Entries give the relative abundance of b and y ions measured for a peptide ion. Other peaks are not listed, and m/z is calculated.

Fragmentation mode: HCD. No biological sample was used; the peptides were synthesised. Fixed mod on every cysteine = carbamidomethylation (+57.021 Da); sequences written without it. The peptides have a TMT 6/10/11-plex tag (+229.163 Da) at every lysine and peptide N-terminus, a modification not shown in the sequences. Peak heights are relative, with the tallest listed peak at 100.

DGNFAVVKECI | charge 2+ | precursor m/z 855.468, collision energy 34
BEGIN PEAKS
{292.133, 3} = y2
{345.197, 71} = b1
{402.219, 17} = b2
{516.262, 49} = b3
{645.385, 83} = b8(2+)
{663.330, 55} = b4
{709.906, 90} = b9(2+)
{734.367, 83} = b5
{778.433, 66} = y4
{789.921, 42} = b10(2+)
{833.435, 100} = b6
{877.501, 61} = y5
{932.504, 53} = b7
{976.570, 32} = y6
{1047.607, 30} = y7
{1194.675, 18} = y8
{1365.740, 18} = y10
END PEAKS

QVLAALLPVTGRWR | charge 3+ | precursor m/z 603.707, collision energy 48
BEGIN PEAKS
{175.119, 18} = y1
{338.188, 2} = y5(2+)
{358.229, 48} = b1
{361.198, 9} = y2
{387.722, 2} = y6(2+)
{436.248, 17} = y7(2+)
{457.297, 60} = b2
{492.791, 2} = y8(2+)
{517.299, 2} = y3
{570.381, 58} = b3
{574.321, 2} = y4
{641.418, 100} = b4
{675.369, 5} = y5
{712.456, 73} = b5
{774.437, 3} = y6
{825.540, 10} = b6
{871.490, 13} = y7
{984.574, 1} = y8
END PEAKS

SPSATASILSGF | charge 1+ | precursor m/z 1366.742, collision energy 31
BEGIN PEAKS
{310.140, 1} = y3
{317.202, 28} = b1
{423.224, 1} = y4
{501.287, 11} = b3
{572.324, 25} = b4
{673.372, 38} = b5
{744.409, 44} = b6
{831.441, 100} = b7
{944.525, 67} = b8
{1050.547, 9} = y11
{1057.609, 61} = b9
{1144.641, 25} = b10
{1201.663, 9} = b11
END PEAKS

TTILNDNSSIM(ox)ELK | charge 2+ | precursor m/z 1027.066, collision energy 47
BEGIN PEAKS
{331.218, 75} = b1
{376.276, 45} = y1
{432.266, 100} = b2
{489.360, 17} = y2
{545.350, 39} = b3
{618.402, 6} = y3
{658.434, 15} = b4
{772.477, 6} = b5
{887.504, 11} = b6
{1001.547, 3} = b7
{1088.578, 2} = b8
{1175.611, 1} = b9
END PEAKS

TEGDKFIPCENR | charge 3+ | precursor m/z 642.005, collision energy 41
BEGIN PEAKS
{175.119, 90} = y1
{289.162, 93} = y2
{331.218, 25} = b1
{418.204, 8} = y3
{460.260, 26} = b2
{495.287, 57} = b5(2+)
{517.282, 12} = b3
{568.821, 100} = b6(2+)
{625.363, 50} = b7(2+)
{632.309, 85} = b4
{646.853, 35} = y8(2+)
{675.288, 98} = y5
{788.372, 23} = y6
{818.426, 10} = b10(2+)
{875.448, 18} = b11(2+)
{935.440, 15} = y7
END PEAKS